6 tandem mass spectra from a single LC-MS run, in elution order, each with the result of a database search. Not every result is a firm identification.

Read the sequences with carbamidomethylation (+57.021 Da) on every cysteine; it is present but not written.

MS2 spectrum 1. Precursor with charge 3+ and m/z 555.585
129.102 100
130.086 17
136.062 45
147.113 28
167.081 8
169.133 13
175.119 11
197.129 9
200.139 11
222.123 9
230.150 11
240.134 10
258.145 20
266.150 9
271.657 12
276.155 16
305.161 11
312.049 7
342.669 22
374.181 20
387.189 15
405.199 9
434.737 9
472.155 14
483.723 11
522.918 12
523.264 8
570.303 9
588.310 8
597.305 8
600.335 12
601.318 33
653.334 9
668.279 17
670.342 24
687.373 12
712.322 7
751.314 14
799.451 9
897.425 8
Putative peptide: KSQSDS[Phospho]PPASPSPTAK 0.75; or KSQS[Phospho]DSPPASPSPTAK 0.05; or something else 0.20
Too few site-determining ions to place the modification firmly.
Explained peaks (best match):
- 129.10: y1-H2O
- 130.09: y1-NH3
- 147.11: y1
- 200.14: y2-H2O
- 405.20: b8-H3PO4^2+
- 600.34: y6
- 670.34: y7-NH3
- 687.37: y7
- 712.32: b7-H3PO4
- 751.31: b15-NH3^2+

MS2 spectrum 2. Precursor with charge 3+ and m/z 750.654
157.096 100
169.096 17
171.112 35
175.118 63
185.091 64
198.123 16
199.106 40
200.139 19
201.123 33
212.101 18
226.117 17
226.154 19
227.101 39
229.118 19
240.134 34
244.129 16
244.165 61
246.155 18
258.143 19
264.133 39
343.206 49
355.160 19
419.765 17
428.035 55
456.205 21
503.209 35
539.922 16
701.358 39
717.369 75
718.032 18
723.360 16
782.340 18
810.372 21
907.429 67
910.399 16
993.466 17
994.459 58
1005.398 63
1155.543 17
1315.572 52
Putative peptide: TPEQYYQTFSPSSSHS[Phospho]PAR 0.65; or TPEQYYQTFSPSSS[Phospho]HSPAR 0.15; or TPEQYYQTFSPSS[Phospho]SHSPAR 0.15
Too few site-determining ions to place the modification firmly.
Explained peaks (best match):
- 171.11: a2
- 175.12: y1
- 199.11: b2
- 246.16: y2
- 343.21: y3
- 355.16: internal PEQ
- 456.21: b4
- 503.21: y9^2+
- 723.36: y7-H3PO4
- 782.34: b6
- 810.37: y8-H3PO4
- 907.43: y9-H3PO4
- 910.40: b7
- 994.46: y10-H3PO4
- 1005.40: y9

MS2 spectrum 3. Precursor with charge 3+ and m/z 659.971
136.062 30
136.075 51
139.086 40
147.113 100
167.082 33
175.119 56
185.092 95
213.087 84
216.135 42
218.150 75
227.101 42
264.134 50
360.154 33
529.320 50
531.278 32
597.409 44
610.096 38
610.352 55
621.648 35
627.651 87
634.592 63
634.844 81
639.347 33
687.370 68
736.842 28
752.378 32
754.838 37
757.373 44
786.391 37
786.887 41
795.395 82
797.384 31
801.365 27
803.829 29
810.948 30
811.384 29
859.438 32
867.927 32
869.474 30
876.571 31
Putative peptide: DPFQESGLHLS[Phospho]PTAAEAK 0.90
Modifications: phosphorylation on S11
Molecular formula: C83H129N22O32P
Share of listed intensity explained: 29%
Explained peaks:
- 147.11: y1
- 185.09: a2
- 213.09: b2
- 218.15: y2
- 360.15: b3
- 687.37: y7
- 736.84: y14-H2O^2+
- 801.37: y15-NH3^2+
- 869.47: y9-H3PO4

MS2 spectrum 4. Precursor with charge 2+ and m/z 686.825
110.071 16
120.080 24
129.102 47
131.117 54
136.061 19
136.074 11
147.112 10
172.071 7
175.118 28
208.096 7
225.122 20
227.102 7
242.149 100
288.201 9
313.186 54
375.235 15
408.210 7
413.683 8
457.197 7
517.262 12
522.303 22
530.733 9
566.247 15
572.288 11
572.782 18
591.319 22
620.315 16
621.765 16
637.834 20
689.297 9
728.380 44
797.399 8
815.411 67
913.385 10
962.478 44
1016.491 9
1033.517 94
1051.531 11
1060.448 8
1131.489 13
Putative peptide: LQAFSHS[Phospho]FSIR 0.99
Modifications: phosphorylation on S7
Molecular formula: C59H90N17O19P
Share of listed intensity explained: 75%
Explained peaks:
- 110.07: imm(H)
- 120.08: imm(F)
- 175.12: y1
- 225.12: b2-NH3
- 242.15: b2
- 288.20: y2
- 313.19: b3
- 375.24: y3
- 408.21: y7-H3PO4^2+
- 413.68: y6^2+
- 457.20: y7^2+
- 517.26: y9-H3PO4^2+
- 522.30: y4
- 530.73: y8^2+
- 566.25: y9^2+
- 591.32: y5-H3PO4
- 621.77: y10-NH3^2+
- 637.83: parent-H3PO4^2+
- 689.30: y5
- 728.38: y6-H3PO4
- 815.41: y7-H3PO4
- 913.39: y7
- 962.48: y8-H3PO4
- 1033.52: y9-H3PO4
- 1060.45: y8
- 1131.49: y9

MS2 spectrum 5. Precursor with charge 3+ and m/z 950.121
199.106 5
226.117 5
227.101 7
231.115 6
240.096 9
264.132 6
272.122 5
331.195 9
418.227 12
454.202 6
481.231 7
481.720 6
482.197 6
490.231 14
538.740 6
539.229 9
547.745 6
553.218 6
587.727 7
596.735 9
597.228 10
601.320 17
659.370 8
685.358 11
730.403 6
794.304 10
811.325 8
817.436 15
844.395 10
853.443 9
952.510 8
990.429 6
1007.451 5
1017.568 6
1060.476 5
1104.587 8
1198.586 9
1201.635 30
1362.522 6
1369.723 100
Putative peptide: QPSWDQS[Phospho]PVSSTVPAPSSLSAAAVSPSK 0.85; or something else 0.15
Modifications: phosphorylation on S7
Molecular formula: C120H191N32O46P
Share of listed intensity explained: 60%
Explained peaks:
- 226.12: b2
- 272.12: internal PSS
- 331.20: y3
- 418.23: y4
- 482.20: b4-NH3
- 597.23: b5-NH3
- 601.32: y13^2+
- 659.37: y7
- 685.36: y15^2+
- 730.40: y8
- 811.33: b7-H3PO4
- 817.44: y9
- 1007.45: b9-H3PO4
- 1104.59: y12
- 1201.64: y13
- 1362.52: b12-H2O
- 1369.72: y15

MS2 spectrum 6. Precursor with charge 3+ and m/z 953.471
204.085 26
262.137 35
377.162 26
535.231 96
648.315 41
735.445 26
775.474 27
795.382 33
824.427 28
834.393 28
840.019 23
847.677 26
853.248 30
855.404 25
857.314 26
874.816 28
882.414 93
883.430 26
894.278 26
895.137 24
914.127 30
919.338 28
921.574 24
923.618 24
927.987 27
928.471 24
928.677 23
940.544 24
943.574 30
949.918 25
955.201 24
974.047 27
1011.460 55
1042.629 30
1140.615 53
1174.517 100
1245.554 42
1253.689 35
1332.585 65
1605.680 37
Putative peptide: VLS[Phospho]PLRSPPLIGSESAYESFLSADDK 0.60; or VLSPLRS[Phospho]PPLIGSESAYESFLSADDK 0.35
Too few site-determining ions to place the modification firmly.
Explained peaks (best match):
- 262.14: y2
- 377.16: y3
- 535.23: y5
- 648.32: y6
- 735.45: b7-H3PO4
- 795.38: y7
- 882.41: y8
- 1011.46: y9
- 1042.63: b10-H3PO4
- 1140.62: b10
- 1174.52: y10
- 1245.55: y11
- 1253.69: b11
- 1332.59: y12
- 1605.68: y15

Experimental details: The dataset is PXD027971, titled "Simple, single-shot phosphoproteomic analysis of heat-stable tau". Species in the dataset: Macaca mulatta and Rattus norvegicus. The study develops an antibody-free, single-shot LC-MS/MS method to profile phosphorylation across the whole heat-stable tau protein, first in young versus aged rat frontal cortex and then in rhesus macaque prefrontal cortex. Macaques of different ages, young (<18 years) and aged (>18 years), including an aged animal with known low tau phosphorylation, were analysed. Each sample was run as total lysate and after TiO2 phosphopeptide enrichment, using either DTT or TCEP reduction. Conditions of this sample: material: dorsolateral prefrontal cortex; time: 28.6 years of age; age group: aged; extract: heat-stable fraction, TiO2 phosphopeptide enrichment. Proteins were cut into peptides with trypsin. The data come from Q Exactive.